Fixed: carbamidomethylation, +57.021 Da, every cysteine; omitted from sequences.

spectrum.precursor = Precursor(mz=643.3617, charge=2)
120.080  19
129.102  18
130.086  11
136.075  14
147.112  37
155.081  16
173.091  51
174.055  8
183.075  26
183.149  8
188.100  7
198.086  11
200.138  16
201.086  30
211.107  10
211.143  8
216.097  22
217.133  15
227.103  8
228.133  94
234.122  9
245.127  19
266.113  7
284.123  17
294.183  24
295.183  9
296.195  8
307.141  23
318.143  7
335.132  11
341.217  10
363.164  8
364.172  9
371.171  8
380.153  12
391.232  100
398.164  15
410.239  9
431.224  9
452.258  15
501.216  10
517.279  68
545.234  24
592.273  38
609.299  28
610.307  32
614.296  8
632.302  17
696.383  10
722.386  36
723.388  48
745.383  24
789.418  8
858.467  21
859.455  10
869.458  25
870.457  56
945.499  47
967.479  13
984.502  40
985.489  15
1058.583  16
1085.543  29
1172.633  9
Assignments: 147.112 y1 +K, 307.141 y2 +C, 517.279 y4 +PL, 632.302 y5 +D, 745.383 y6 +L, 858.467 y7 +L, 945.499 y8 +S, 1058.583 y9 +I, 1172.633 y10 +N, 228.133 b2 +LN, 341.217 b3 +I, 129.102 y1-H2O, 130.086 y1-NH3, 614.296 y5-H2O, 211.107 b2-NH3, 410.239 b4-H2O, 200.138 a2, 371.171 int. PLC
Candidate sequences:
- LNISLLDPLCK	almost certain
Modified residues: only the fixed ones | Calculated monoisotopic mass: 1284.7112 Da | Precursor error: -1.8 ppm | Backbone bonds with an ion: 9 of 10 | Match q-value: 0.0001 | From protein: E3 SUMO-protein ligase gei-17 (gei-17, Q94361) | Stretches of unproven order: P8-L9

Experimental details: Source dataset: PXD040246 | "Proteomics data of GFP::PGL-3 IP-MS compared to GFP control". Organism(s): Caenorhabditis elegans. Recorded for this sample: material: embryos; treatment: heat stress (26 °C); extract: GFP-Trap immunoprecipitation. The proteins had been digested by trypsin. Spectra from Orbitrap Exploris 480, fragmentation method HCD.